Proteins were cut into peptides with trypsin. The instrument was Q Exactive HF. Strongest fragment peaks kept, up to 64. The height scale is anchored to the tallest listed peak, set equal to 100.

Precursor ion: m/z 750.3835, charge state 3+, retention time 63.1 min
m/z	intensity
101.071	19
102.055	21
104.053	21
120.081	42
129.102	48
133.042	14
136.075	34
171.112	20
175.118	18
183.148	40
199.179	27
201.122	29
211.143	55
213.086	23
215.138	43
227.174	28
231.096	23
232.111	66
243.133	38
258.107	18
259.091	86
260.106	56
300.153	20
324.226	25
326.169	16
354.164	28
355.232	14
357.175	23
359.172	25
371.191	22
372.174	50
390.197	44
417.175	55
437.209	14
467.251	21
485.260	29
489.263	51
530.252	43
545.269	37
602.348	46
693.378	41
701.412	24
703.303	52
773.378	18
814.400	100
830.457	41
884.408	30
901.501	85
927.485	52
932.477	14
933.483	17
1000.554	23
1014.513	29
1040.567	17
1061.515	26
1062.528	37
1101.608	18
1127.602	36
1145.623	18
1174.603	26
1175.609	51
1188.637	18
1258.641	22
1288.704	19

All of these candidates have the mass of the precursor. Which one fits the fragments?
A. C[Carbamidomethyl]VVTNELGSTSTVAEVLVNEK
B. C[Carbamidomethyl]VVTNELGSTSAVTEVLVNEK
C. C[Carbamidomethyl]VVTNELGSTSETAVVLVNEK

The answer is A. b and y ions with a match: 12 for A, 10 for B and 9 for C.

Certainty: 99%
Peak identities: 901.50 -> y_8; 232.11 -> a_2; 260.11 -> b_2; 703.30 -> b_6; 489.26 -> y_4; 129.10 -> y_1-H2O; 602.35 -> y_5; 390.20 -> y_3; 830.46 -> y_7; 359.17 -> b_3; 701.41 -> y_6; 357.18 -> internal NEL; 1000.55 -> y_9; 102.06 -> imm. E; 300.15 -> internal ELG; 1188.64 -> y_11; 1101.61 -> y_10; 133.04 -> a_1